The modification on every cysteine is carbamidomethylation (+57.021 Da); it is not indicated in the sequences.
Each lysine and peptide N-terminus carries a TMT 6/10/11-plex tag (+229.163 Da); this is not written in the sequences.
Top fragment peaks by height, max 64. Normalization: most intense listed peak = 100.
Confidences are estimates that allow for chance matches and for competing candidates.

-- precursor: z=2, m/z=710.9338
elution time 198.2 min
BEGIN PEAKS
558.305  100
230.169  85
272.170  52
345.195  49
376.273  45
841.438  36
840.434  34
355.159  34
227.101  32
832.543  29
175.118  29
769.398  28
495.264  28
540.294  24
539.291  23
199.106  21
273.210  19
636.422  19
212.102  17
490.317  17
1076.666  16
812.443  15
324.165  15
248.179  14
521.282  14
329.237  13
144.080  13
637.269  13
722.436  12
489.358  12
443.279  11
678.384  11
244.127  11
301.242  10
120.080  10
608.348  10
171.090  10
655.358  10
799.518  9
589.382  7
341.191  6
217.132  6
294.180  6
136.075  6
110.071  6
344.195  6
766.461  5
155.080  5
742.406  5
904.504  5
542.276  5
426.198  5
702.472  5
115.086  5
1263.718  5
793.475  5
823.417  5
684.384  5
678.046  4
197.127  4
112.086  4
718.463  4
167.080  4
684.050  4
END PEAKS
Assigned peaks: 120.080 is immonium F | 230.169 is whole tag | 345.195 is b1 | 376.273 is y1 | 489.358 is y2 | 636.422 is y3 | 718.463 is y4-NH3 | 832.543 is y5 | 1076.666 is y7
Suggested sequence: DPFPVFLK
Match probability: 0.99
Chemical formula: C65[13C]8H111N11[15N]2O15; Calculated monoisotopic mass: 1419.8532 Da; Precursor mass error: -0.1 ppm; Matched intensity: 25%; From protein: RIB72 protein (CHLRE_02g091700v5, Q8LKK4); Position in protein: 316-323; Protein's organism: Chlamydomonas reinhardtii; Neutral mass: 1419.853 Da; Order not fixed by the main ion series: P2-F3, P4-V5

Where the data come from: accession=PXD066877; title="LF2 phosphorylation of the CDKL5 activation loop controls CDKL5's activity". The specimen is from Chlamydomonas reinhardtii. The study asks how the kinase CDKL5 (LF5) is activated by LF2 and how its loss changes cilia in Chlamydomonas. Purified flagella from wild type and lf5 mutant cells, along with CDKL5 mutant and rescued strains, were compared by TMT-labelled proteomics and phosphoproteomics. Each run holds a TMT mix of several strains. Digestion of the proteins employed trypsin. MS/MS fragmentation: HCD.